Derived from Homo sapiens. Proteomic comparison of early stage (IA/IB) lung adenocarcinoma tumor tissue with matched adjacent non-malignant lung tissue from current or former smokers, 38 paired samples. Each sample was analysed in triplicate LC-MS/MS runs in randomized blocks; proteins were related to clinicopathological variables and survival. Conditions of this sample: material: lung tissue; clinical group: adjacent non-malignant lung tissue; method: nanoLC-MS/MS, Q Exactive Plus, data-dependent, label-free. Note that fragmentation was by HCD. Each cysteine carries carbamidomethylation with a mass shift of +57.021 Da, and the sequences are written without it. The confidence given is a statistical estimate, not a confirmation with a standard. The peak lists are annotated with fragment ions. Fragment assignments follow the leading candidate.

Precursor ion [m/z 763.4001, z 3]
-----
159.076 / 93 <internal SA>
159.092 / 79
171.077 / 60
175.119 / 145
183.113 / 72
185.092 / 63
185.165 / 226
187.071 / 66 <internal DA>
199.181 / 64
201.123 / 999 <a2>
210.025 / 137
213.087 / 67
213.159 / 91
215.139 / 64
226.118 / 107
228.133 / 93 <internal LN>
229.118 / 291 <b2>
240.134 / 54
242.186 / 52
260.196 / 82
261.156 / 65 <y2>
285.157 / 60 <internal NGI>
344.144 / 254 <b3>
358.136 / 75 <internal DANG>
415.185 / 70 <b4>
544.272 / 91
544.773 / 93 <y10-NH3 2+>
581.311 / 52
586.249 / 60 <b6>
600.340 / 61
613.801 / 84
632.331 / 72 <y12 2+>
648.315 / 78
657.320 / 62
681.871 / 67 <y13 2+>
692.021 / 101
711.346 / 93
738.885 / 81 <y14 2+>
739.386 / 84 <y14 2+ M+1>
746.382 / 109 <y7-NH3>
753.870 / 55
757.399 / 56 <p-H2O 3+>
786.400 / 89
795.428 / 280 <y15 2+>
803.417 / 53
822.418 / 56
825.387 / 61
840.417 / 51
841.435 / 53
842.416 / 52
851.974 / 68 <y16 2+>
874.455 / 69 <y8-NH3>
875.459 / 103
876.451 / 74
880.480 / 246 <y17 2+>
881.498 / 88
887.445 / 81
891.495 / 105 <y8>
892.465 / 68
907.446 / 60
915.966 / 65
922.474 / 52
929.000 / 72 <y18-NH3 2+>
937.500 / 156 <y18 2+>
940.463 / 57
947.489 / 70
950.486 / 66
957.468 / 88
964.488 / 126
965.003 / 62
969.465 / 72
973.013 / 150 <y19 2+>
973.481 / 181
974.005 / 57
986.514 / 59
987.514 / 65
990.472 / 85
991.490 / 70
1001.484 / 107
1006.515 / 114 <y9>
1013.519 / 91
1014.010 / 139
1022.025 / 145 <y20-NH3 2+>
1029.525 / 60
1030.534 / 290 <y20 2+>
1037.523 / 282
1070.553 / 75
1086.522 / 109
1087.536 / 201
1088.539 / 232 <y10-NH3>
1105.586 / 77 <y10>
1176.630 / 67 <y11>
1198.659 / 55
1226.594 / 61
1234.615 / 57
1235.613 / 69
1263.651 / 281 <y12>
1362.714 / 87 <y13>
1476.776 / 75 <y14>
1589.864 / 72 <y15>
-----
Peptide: DIDANGILNVSAVDKSTGKENK (90%)
PTMs: none; Elemental formula: C95H162N28O37; Matched intensity: 49%; Bonds covered: 14 of 21; Protein match: Heat shock cognate 71 kDa protein (HSPA8, P11142); Residues: 479-500; Organism: Homo sapiens; Neutral mass: 2287.178 Da